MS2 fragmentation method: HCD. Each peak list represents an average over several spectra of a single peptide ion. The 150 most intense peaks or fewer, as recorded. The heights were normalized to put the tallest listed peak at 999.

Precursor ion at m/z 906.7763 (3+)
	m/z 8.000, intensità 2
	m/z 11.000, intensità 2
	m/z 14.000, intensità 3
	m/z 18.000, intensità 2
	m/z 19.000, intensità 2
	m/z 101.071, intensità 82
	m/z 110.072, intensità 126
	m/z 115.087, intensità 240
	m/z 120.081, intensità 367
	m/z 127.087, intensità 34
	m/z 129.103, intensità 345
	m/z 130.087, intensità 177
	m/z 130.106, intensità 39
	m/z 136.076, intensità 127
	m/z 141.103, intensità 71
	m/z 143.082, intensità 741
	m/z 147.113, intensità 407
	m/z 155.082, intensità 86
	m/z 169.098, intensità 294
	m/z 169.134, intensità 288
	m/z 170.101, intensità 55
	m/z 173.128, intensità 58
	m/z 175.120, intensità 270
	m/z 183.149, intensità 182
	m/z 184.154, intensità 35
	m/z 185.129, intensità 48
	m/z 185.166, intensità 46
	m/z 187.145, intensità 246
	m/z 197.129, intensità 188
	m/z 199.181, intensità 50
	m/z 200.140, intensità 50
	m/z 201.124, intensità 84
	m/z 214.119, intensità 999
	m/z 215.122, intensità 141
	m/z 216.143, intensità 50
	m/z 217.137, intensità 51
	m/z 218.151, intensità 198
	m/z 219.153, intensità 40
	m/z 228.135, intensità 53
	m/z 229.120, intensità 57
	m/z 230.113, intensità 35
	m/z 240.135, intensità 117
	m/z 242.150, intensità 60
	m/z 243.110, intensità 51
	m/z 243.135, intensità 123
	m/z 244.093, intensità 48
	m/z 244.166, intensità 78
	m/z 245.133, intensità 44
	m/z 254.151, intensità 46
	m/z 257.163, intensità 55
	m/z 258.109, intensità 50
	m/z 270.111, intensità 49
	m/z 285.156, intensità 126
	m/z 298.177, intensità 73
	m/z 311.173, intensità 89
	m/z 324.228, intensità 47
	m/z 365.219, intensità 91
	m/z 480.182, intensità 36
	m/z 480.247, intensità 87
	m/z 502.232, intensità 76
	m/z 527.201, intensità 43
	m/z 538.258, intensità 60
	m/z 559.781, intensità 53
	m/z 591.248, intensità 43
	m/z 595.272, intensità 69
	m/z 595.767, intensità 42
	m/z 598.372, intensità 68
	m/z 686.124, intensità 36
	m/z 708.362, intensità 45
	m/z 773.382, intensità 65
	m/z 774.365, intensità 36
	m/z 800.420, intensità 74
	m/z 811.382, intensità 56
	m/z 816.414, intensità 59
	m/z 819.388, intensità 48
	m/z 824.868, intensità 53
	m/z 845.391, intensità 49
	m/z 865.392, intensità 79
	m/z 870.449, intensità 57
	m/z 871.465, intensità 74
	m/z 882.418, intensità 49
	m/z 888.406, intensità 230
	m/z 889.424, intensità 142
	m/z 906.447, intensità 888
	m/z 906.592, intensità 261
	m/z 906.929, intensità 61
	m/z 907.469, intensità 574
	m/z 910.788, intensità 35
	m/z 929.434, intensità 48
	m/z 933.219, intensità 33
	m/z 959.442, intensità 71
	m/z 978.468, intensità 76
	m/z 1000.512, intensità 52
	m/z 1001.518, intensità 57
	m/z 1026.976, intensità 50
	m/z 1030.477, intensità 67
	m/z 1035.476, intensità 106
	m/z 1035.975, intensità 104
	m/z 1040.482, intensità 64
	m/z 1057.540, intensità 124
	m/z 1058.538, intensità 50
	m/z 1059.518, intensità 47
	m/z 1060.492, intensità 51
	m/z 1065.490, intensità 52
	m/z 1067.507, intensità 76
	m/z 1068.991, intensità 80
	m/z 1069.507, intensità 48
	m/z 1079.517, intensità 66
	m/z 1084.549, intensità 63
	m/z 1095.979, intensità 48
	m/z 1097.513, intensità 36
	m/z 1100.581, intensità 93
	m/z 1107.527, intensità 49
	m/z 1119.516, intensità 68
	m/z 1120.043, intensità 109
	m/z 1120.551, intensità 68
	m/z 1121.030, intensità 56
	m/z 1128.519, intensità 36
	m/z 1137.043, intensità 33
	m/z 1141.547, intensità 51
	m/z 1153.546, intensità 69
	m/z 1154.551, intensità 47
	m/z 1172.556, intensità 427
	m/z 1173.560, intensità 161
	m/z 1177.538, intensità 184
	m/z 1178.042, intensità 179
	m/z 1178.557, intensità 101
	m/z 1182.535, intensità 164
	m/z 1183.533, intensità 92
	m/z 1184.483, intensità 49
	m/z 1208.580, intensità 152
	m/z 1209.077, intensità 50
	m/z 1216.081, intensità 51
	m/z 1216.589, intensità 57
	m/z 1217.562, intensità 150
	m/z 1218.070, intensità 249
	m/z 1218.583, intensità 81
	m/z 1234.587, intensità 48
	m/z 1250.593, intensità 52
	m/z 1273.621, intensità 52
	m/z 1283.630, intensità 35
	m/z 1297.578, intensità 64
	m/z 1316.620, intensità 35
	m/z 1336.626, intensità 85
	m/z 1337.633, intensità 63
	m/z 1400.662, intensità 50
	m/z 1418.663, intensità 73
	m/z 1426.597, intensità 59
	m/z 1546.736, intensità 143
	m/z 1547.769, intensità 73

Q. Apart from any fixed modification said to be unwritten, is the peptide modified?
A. Affirmative: carboxylation on D12.

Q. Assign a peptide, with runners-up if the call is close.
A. AAAAPVTGPLAD(co2)DPIQETITFDDFAK 99%

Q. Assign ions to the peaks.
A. b3+ at 214.119, b2+ at 143.082, y1+ at 147.113, imm(F) at 120.081, y1-H2O+ at 129.103, a2+ at 115.087, y2+ at 218.151, y1-NH3+ at 130.087, y22-H2O++ at 1208.580, b3+ isotope at 215.122, b4+ at 285.156, y9+ at 1057.540, int. AAP at 240.135, y3+ at 365.219, int. AAAP at 311.173, y4+ at 480.247, y2-NH3+ at 201.124, imm(Q) at 101.071, y19++ at 1068.991, int. PVT at 298.177, y5+ at 595.272, y20++ at 1119.516, b12+ at 1079.517, y18++ at 1040.482, y11-NH3+ at 1297.578, y14-H2O++ at 811.382, a4+ at 257.163, b14-H2O+ at 1273.621, y19-NH3++ at 1060.492, y22-H2O++ isotope at 1209.077, y2-H2O+ at 200.140, y9+ isotope at 1058.538, y19++ isotope at 1069.507, y2+ isotope at 219.153, y1-H2O+ isotope at 130.106

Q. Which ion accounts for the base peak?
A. At m/z 214.119: b3+, corresponding to the first 3 residues (AAA), charge 1+.

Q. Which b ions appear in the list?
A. b2, b3, b4 and b12.